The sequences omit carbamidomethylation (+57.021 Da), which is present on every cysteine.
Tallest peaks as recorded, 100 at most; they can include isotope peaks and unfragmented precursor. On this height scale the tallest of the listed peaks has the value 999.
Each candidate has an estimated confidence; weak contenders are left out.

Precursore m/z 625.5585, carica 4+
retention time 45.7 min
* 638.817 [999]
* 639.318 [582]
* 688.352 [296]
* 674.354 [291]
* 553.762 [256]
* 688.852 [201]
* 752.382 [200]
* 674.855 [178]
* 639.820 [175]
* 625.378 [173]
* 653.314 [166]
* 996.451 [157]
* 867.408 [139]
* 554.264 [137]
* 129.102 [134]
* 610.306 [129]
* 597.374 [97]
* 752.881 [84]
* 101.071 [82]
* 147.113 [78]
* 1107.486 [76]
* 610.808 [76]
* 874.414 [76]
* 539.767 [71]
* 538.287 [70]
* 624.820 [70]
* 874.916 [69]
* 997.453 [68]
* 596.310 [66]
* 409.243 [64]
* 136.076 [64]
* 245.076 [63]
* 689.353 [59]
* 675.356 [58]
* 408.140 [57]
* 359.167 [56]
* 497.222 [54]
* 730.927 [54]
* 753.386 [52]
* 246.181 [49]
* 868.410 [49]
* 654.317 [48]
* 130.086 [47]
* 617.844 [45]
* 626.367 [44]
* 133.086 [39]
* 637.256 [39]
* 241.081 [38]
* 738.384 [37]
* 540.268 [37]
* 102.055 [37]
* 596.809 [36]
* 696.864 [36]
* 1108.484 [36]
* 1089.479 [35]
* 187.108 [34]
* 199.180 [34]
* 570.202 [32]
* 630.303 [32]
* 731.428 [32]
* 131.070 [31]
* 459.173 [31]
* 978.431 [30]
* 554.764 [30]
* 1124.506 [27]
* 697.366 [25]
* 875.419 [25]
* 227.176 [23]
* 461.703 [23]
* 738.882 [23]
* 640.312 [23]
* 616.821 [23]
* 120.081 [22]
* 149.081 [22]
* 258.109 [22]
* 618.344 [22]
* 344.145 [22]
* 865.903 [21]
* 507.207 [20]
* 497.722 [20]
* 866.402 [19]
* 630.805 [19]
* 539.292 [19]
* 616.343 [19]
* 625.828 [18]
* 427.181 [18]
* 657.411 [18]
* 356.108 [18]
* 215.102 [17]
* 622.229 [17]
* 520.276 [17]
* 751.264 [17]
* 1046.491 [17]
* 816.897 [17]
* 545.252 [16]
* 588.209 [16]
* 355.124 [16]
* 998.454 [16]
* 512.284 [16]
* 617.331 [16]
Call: RSDYDREALLGVQEDVDEYVK (confidence 90%)
Molecular formula: C107H167N29O40
Precursor error: +4.9 ppm
Share of listed intensity explained: 74%
Backbone bonds with an ion: 16 of 20
Observed mass: 2498.205 Da
Stretches of unproven order: R1-D3, Y4-D5, R6-E7
Peak identities:
y1	147.11
y2	246.18
y3	409.24
y4	538.29
y5	653.31
y6	752.38
y7	867.41
y8	996.45
y9	1124.51
b3	359.17
b5	637.26
b7(2+)	461.70
b8(2+)	497.22
b9(2+)	553.76
b10(2+)	610.31
b11(2+)	638.82
b12(2+)	688.35
b14(2+)	816.90
b15(2+)	874.41
y1-H2O	129.10
y1-NH3	130.09
y4-H2O	520.28
y8-H2O	978.43
y9-NH3	1107.49
b9-NH3(2+)	545.25
b11-NH3(2+)	630.30
b15-NH3(2+)	865.90
int. DV-CO	187.11
int. LL-CO	199.18
int. DV	215.10
int. LL	227.18
int. ED	245.08
int. QE	258.11
int. EDV	344.15
int. DEY	408.14
int. EDVD	459.17
int. VDEY	507.21
imm(Q)	101.07
imm(E)	102.06
imm(Y)	136.08
b8(2+) iso1	497.72
y4 iso1	539.29
b9(2+) iso1	554.26
b9(2+) iso2	554.76
b10(2+) iso1	610.81
b11-NH3(2+) iso1	630.81
b11(2+) iso1	639.32
b11(2+) iso2	639.82
y5 iso1	654.32
b12(2+) iso1	688.85
b12(2+) iso2	689.35
y6 iso1	753.39
b15-NH3(2+) iso1	866.40
y7 iso1	868.41
b15(2+) iso1	874.92
b15(2+) iso2	875.42
y8 iso1	997.45
y8 iso2	998.45
y9-NH3 iso1	1108.48

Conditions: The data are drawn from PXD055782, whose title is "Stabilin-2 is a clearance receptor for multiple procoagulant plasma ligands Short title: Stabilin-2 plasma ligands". In terms of species, the sample is from Homo sapiens. Streptavidin bead pull-down of biotinylated proteins, on-bead DTT reduction, chloroacetamide alkylation, trypsin digestion, C18 desalting; nano-LC on 50 cm PepMap C18, 180 min gradient, Q Exactive HF data-dependent MS/MS. Experimental condition: material: cultured cells incubated with human plasma; treatment: human plasma and biotin (TurboID proximity labeling); extract: streptavidin pull-down of biotinylated proteins. The sample was digested using trypsin. Tandem mass spectra were obtained by HCD.